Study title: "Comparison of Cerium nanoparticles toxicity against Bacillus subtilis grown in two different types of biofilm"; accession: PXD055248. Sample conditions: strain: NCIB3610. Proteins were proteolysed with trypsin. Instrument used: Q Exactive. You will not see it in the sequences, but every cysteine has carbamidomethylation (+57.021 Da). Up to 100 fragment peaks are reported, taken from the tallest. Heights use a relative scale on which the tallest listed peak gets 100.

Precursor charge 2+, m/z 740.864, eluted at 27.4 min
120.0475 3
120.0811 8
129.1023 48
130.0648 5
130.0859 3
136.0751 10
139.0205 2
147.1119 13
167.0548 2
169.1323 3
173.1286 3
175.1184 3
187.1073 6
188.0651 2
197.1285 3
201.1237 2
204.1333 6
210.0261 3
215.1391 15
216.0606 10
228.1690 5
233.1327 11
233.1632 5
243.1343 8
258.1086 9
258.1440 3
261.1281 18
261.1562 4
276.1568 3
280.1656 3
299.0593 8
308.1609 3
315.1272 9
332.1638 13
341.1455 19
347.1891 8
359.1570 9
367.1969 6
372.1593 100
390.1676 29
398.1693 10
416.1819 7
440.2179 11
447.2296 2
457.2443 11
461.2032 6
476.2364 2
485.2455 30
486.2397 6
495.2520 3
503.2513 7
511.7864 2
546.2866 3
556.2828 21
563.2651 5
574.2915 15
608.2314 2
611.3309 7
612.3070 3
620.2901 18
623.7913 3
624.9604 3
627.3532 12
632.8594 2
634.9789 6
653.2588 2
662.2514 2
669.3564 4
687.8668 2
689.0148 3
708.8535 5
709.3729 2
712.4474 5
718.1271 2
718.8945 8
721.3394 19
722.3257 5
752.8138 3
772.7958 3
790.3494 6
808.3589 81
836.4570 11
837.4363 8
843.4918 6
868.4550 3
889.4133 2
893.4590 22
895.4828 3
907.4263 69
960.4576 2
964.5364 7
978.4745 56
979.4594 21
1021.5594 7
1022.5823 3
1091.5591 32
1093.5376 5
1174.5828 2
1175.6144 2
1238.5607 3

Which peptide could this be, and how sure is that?
1. ELM(+15.99)LAVSTGSEAEK (prob. 0.99)

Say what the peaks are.
* 372.1593 = b3-H2O
* 808.3589 = y8
* 907.4263 = y9
* 978.4745 = y10
* 129.1023 = y1-H2O
* 1091.5591 = y11
* 485.2455 = b4-H2O
* 390.1676 = b3
* 556.2828 = b5-H2O
* 721.3394 = y7
* 620.2901 = y6
* 261.1281 = internal LM(+15.99)
* 215.1391 = a2
* 574.2915 = b5
* 147.1119 = y1
* 332.1638 = internal M(+15.99)LA
* 233.1327 = internal LM(+15.99)-CO
* 347.1891 = y3
* 243.1343 = b2
* 503.2513 = b4
* 790.3494 = y8-H2O
* 187.1073 = internal VS
* 563.2651 = y5
* 130.0859 = y1-NH3
* 258.1440 = y2-H2O
* 546.2866 = y11^2
* 276.1568 = y2
* 476.2364 = y4
* 889.4133 = y9-H2O
* 960.4576 = y10-H2O

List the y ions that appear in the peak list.
y1, y2, y3, y4, y5, y6, y7, y8, y9, y10 and y11.

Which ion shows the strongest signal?
Ion b3-H2O is the peak at m/z 372.1593: the first 3 residues (ELM), charge 1+ after loss of water.